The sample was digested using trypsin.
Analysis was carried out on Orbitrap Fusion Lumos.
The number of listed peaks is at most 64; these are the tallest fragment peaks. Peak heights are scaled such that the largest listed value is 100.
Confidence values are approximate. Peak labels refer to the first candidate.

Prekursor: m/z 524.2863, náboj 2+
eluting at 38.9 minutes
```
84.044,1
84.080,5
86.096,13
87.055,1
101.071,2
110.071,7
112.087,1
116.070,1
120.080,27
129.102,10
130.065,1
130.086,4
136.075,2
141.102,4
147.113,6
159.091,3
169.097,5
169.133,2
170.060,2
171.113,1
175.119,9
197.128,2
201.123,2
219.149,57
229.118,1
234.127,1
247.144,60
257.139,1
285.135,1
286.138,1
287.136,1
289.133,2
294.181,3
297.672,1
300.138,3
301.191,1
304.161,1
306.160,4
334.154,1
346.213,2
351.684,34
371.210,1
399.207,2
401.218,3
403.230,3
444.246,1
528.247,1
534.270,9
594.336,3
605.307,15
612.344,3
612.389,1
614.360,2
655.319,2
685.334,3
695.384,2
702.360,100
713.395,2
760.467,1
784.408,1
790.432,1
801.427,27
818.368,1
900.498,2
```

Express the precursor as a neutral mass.
1046.558 Da = 2 × (m/z − 1.00728).

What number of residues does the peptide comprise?
9 residues.

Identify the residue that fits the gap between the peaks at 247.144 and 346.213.
The difference is 99.069, which corresponds to valine (V), residue mass 99.068.

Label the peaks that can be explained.
E-H2O immonium = 84.044 | R-NH3 immonium = 112.087 | F immonium = 120.080 | internal PA-CO = 141.102 | internal PA = 169.097 | internal VP-CO = 169.133 | y1 = 175.119 | internal VP = 197.128 | internal VE-CO = 201.123 | a2 = 219.149 | internal VE = 229.118 | b2 = 247.144 | y2-NH3 = 287.136 | internal PAM = 300.138 | y2 = 304.161 | b3 = 346.213 | y6++ = 351.684 | internal VPAM = 399.207 | y7++ = 401.218 | y3 = 403.230 | internal PAMVE = 528.247 | y4 = 534.270 | y5 = 605.307 | y6-NH3 = 685.334 | y6 = 702.360 | y7-NH3 = 784.408 | y7 = 801.427 | y8 = 900.498

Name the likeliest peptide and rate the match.
FVVPAMVER
ID confidence: near certain

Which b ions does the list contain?
b2 and b3.

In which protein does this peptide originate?
NAD(P)-dependent oxidoreductase (CTM62_11975, A0A2D3LA46), residues 122 to 130 (not unique: other genes encoding it, 5).

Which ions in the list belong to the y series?
y1, y2, y3, y4, y5, y6, y7 and y8.

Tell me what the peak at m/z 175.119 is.
Ion y1 is the peak at m/z 175.119: the last residue (R), charge 1+.